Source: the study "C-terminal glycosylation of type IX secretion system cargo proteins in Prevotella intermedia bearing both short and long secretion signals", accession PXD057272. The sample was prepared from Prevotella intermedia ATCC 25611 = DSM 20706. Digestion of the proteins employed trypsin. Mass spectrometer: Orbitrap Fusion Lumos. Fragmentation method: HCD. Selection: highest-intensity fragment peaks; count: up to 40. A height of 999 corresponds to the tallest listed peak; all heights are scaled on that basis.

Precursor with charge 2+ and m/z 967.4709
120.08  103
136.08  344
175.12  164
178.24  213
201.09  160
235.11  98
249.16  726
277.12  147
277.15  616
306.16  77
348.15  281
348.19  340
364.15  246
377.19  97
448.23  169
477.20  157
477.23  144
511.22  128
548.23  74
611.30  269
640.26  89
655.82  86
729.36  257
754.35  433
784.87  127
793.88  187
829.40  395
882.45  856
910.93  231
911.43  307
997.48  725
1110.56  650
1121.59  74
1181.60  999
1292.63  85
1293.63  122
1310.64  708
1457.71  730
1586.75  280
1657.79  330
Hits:
1) IYAEFEALDKE(me)YAAMR: highly likely
Modified residues: methylation on E11
Elemental formula: C88H132N20O27S
Error: -1.0 ppm
Matched intensity: 96%
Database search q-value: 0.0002
Residues the ladder does not order: none
Annotated peaks: F immonium at 120.08, Y immonium at 136.08, y1 at 175.12, internal-AE at 201.09, internal-YA at 235.11, a2 at 249.16, internal-EF at 277.12, b2 at 277.15, y2 at 306.16, internal-AEF at 348.15, b3 at 348.19, internal-YAE at 364.15, y3 at 377.19, y4 at 448.23, internal-AEFE at 477.20, b4 at 477.23, internal-YAEF at 511.22, y5 at 611.30, y11(2+) at 655.82, y12(2+) at 729.36, y6 at 754.35, y13-H2O(2+) at 784.87, y13(2+) at 793.88, y14(2+) at 829.40, y7 at 882.45, y15(2+) at 910.93, y15(2+) iso1 at 911.43, y8 at 997.48, y9 at 1110.56, y10 at 1181.60, y11-H2O at 1292.63, y11-H2O iso1 at 1293.63, y11 at 1310.64, y12 at 1457.71, y13 at 1586.75, y14 at 1657.79